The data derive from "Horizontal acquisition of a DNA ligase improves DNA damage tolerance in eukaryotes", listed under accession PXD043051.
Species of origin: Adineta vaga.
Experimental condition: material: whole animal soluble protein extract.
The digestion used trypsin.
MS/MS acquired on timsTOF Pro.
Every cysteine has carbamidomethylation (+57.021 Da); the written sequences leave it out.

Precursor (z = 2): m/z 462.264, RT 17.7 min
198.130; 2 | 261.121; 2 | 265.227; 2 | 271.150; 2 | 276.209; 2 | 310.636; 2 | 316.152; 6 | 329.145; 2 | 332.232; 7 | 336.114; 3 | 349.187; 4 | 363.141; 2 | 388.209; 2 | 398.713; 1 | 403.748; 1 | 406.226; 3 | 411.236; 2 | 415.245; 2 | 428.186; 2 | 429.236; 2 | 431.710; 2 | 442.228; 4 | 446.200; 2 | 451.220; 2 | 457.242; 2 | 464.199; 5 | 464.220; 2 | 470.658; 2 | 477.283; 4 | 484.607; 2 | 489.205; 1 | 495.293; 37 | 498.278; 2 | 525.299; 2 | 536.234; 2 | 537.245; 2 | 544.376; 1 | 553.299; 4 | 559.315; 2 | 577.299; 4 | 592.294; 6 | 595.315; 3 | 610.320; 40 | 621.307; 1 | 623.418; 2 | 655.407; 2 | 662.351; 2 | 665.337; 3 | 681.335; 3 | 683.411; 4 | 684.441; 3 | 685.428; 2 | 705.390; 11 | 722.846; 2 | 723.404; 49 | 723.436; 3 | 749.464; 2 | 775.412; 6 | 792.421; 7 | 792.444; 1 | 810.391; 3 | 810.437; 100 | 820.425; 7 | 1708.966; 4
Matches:
1. LSLDYGKK (fair)
2. LSIDYGKK (speculative)
Mass alone cannot separate the I and L versions.
Peak assignments, taking the likeliest candidate:
- 810.437: y7
- 723.404: y6
- 610.320: y5
- 495.293: y4
- 705.390: y6-H2O
- 332.232: y3
- 792.421: y7-H2O
- 592.294: b5
- 316.152: SLD internal
- 477.283: y4-H2O
- 349.187: YGK internal
- 429.236: b4